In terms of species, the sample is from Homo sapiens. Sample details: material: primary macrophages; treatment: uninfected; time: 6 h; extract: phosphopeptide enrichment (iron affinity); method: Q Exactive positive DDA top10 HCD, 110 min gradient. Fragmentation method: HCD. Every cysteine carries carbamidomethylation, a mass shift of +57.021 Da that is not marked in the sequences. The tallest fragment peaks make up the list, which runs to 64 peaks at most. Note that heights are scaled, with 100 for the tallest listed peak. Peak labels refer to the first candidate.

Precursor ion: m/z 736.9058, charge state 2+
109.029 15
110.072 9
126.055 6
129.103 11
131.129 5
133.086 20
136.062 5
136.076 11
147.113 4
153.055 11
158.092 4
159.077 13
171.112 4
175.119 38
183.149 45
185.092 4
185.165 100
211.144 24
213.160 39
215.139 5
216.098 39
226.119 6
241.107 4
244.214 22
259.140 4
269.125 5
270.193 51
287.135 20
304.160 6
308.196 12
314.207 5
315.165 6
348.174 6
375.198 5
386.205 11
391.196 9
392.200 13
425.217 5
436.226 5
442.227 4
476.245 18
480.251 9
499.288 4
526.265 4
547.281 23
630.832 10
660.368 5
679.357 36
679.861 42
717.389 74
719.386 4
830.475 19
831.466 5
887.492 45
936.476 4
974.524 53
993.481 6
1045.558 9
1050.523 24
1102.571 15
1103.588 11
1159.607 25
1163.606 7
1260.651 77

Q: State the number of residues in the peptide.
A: Residues: 16.

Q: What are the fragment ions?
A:
ion	m/z
a2	185.165
y14	1260.651
y7	717.389
y10	974.524
y9	887.492
int. TGG	216.098
b2	213.160
y1	175.119
y13	1159.607
y5	547.281
y2-NH3	287.135
y8	830.475
y4	476.245
int. TG	159.077
y14++	630.832
y11	1045.558
int. SGLG	315.165
y2	304.160
b3	314.207
y3	375.198
y6	660.368
int. IT	215.139
int. GL	171.112
y1-NH3	158.092
b6	499.288

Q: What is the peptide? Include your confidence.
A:
1) VITGGASGLGLATAER (prob. 99%)
Another precursor seems to contribute: LPPLGGSLGAGTSTSR, charge 2, m/z 735.90; its peaks: b2 211.144, b3 308.196, y10 936.476, y12 1050.523, y13 1163.606